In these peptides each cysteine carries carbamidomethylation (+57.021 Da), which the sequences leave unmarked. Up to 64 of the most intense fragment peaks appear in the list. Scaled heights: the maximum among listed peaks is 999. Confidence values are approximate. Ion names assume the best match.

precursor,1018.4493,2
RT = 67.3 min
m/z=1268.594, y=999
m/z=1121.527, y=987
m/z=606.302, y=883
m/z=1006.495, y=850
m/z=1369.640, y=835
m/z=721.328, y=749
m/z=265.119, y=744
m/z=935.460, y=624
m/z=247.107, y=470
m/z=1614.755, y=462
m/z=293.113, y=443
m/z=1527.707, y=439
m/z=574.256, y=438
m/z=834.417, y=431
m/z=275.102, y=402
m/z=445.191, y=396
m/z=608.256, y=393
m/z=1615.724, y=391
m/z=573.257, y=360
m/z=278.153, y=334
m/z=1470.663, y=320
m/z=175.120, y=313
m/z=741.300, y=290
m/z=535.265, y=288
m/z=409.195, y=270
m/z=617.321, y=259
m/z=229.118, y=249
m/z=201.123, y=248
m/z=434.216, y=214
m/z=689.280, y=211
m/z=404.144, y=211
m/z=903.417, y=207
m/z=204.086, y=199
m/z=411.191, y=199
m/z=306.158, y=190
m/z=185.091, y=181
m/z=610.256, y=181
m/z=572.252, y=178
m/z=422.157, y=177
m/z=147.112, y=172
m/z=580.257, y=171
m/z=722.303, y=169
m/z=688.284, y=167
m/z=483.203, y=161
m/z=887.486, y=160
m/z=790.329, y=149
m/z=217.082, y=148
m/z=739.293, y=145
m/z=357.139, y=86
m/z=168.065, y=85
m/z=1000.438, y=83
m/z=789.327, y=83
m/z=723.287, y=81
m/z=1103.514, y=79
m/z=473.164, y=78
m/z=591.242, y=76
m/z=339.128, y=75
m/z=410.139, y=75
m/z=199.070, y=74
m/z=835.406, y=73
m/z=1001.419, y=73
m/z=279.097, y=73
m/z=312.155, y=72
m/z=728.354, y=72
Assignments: 1268.594 = y11; 1121.527 = y10; 606.302 = y5; 1006.495 = y9; 1369.640 = y12; 721.328 = y6; 265.119 = a2; 935.460 = y8; 1614.755 = y15; 293.113 = b2; 1527.707 = y14; 834.417 = y7; 275.102 = b2-H2O; 175.120 = y1; 535.265 = y4; 229.118 = internal LD; 201.123 = internal LD-CO; 434.216 = y3; 404.144 = b3-H2O; 306.158 = y2; 422.157 = b3; 217.082 = internal ES; 1103.514 = y10-H2O; 199.070 = internal ES-H2O
Plausible peptides:
1. EYESGTTFDATLDATQMR (confidence 99%)
Formula: C85H130N22O34S
Cleavages seen: 15 of 17
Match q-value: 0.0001
Taxon: Dreissena polymorpha
Order not fixed by the main ion series: E1-Y2, G5-T6

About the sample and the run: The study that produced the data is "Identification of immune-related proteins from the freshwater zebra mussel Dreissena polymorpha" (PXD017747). Species: Dreissena polymorpha. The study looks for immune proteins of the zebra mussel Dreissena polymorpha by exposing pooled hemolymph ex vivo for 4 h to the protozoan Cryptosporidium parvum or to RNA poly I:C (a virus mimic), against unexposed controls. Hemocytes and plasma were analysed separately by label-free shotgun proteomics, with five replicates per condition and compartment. Enzyme used for proteolysis: trypsin. The mass spectrometer used for acquisition was Q Exactive HF.